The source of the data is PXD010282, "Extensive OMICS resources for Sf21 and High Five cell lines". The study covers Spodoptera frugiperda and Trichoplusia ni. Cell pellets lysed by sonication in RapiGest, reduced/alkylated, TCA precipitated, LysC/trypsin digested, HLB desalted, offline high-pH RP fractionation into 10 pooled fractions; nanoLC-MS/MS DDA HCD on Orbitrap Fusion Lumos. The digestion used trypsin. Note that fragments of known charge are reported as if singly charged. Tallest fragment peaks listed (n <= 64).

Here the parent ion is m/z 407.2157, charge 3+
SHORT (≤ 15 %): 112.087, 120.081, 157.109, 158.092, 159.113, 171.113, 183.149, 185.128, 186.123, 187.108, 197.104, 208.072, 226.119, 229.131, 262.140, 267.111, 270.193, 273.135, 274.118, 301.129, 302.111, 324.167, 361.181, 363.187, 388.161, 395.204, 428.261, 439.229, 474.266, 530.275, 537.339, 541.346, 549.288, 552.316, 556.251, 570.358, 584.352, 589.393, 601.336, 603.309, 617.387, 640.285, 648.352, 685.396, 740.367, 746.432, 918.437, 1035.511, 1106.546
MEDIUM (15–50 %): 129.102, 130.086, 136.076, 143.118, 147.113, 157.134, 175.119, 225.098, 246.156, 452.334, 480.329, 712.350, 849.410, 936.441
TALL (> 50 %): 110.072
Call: IAVSHYSVTDK
Match confidence: 99%
Runners-up: none in contention
PTMs: none; Formula: C54H86N14O18; Theoretical neutral mass: 1218.6245 Da; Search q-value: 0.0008; Measured neutral mass: 1218.625 Da
What each peak is:
  147.113 y1
  262.140 y2
  363.187 y3
  549.288 y5
  712.350 y6
  849.410 y7
  936.441 y8
  1035.511 y9
  1106.546 y10
  185.128 b2
  129.102 y1-H2O
  130.086 y1-NH3
  918.437 y8-H2O
  740.367 b7-H2O
  157.134 a2
  143.118 int(AV-CO)
  159.113 int(VS-CO)
  171.113 int(AV)
  187.108 int(VS)
  197.104 int(SH-CO)
  225.098 int(SH)
  273.135 int(HY-CO)
  301.129 int(HY)
  324.167 int(VSH)
  388.161 int(SHY)
  395.204 int(AVSH)
  110.072 imm. H
  136.076 imm. Y